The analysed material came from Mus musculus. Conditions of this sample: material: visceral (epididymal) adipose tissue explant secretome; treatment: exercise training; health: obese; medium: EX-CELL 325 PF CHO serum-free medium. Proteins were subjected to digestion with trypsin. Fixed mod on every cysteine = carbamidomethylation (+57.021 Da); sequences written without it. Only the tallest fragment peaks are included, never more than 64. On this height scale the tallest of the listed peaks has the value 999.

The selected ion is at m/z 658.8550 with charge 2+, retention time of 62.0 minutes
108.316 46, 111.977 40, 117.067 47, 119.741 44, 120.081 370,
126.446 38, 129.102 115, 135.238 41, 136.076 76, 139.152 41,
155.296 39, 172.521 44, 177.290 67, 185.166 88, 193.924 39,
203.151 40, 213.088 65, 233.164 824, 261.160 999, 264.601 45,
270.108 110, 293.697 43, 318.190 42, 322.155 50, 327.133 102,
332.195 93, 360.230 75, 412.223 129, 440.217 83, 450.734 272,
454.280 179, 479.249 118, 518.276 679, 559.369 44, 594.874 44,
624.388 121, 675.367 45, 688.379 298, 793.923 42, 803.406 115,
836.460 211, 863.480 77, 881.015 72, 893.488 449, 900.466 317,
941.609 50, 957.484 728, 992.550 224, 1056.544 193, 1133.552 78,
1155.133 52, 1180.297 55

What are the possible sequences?
FLVGPDGIPVM(ox)R
Probability: 0.99

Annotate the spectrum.
b2 (261.160), a2 (233.164), y9 (957.484), y4 (518.276), y9-CH4SO (893.488), imm(F) (120.081), y8 (900.466), y6 (688.379), y8++ (450.734), y10-CH4SO (992.550), y8-CH4SO (836.460), y10 (1056.544), y4-CH4SO (454.280), y9++ (479.249), y7 (803.406), internal GPD (270.108), internal GPDG (327.133), b3 (360.230), internal PD (213.088), y2 (322.155)

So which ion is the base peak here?
Peak m/z 261.160 -> b2: the first 2 residues (FL), charge 1+.

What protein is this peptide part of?
Epididymal secretory glutathione peroxidase (Gpx5, P21765), residues 186 to 197 (other genes whose proteins hold it: 1).

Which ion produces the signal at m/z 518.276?
m/z 518.276 is identified as y4, representing the last 4 residues (PVMR), charge 1+.

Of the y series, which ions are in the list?
y2, y4, y6, y7, y8, y9 and y10.